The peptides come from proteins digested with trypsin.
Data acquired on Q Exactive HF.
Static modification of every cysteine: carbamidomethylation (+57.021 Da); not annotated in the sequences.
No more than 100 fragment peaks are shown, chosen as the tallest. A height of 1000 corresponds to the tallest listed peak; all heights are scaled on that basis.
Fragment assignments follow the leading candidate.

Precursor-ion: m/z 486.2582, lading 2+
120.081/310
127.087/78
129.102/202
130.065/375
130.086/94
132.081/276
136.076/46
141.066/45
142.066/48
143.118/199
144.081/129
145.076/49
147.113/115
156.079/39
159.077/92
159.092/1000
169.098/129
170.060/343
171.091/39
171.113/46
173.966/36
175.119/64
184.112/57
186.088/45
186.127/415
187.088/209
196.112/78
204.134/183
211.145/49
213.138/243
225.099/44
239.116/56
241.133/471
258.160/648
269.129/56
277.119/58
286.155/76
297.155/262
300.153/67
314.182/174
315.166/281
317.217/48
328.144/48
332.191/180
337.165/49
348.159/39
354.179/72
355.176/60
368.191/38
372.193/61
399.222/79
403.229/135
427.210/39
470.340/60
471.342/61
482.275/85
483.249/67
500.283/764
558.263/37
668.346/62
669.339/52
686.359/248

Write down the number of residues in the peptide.
Peptide length = 8 residues.

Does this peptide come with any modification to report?
Nope.

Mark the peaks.
y1+ +K (147.113); y2+ +G (204.134); y3+ +Q (332.191); y4+ +A (403.229); y5+ +P (500.283); y6+ +W (686.359); b2+ +WV (286.155); y1-H2O+ (129.102); y1-NH3+ (130.086); y3-H2O+ (314.182); y3-NH3+ (315.166); y5-NH3+ (483.249); y6-NH3+ (669.339); a2+ (258.160); int PA (169.098); int QG (186.088); int PAQ (297.155); int PAQG (354.179); int WPA (355.176); imm W (159.092)

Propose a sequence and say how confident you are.
WVWPAQGK
Reliability: firm

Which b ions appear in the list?
b2.

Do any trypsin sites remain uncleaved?
Count: 0.